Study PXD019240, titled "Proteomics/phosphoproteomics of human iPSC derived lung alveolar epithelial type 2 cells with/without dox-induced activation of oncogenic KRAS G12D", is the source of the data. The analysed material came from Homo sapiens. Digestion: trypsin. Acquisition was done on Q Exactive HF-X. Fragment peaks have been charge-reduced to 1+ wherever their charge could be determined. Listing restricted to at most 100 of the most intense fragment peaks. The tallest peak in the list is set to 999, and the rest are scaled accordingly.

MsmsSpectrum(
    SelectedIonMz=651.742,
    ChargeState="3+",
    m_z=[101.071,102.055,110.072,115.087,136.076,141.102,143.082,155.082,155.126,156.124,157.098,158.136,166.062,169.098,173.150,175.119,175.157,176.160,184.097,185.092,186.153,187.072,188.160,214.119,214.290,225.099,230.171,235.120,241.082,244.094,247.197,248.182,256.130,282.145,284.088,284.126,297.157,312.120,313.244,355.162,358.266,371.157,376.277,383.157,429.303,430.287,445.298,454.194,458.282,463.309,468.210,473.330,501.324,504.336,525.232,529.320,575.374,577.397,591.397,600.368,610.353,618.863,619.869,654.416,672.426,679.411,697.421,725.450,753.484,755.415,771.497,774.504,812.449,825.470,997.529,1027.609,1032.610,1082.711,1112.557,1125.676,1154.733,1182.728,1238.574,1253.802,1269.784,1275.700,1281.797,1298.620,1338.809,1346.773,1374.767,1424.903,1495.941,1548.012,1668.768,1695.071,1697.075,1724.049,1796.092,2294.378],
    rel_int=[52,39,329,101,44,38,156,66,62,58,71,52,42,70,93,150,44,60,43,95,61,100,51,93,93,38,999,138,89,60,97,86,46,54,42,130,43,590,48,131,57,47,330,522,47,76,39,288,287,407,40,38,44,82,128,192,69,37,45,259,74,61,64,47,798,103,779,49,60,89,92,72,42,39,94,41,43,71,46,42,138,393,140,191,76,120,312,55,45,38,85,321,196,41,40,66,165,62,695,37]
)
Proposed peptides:
1. (tmt)-K(succ)APAQK(tmt)VPAQK(tmt)	90%
Mods: a TMT 6/10/11-plex tag on the N-terminus, succinylation on K1, a TMT 6/10/11-plex tag on K6 and a TMT 6/10/11-plex tag on K11
Theoretical neutral mass: 1952.2027 Da
Share of listed intensity explained: 36%
Bond coverage: 8 of 10
Annotation:
Q immonium	101.07
tag ion	230.17
internal-PAQ	297.16
y1-18	358.27
y1	376.28
a1	430.29
b1	458.28
a2	501.32
y2	504.34
b2	529.32
y3	575.37
y4-18	654.42
y4	672.43
b9(2+)	725.45
internal-PAQK(tmt)V	753.48
y5	771.50
b5	825.47
a6	1154.73
b6	1182.73
a7	1253.80
b7	1281.80
y9	1424.90
y10	1495.94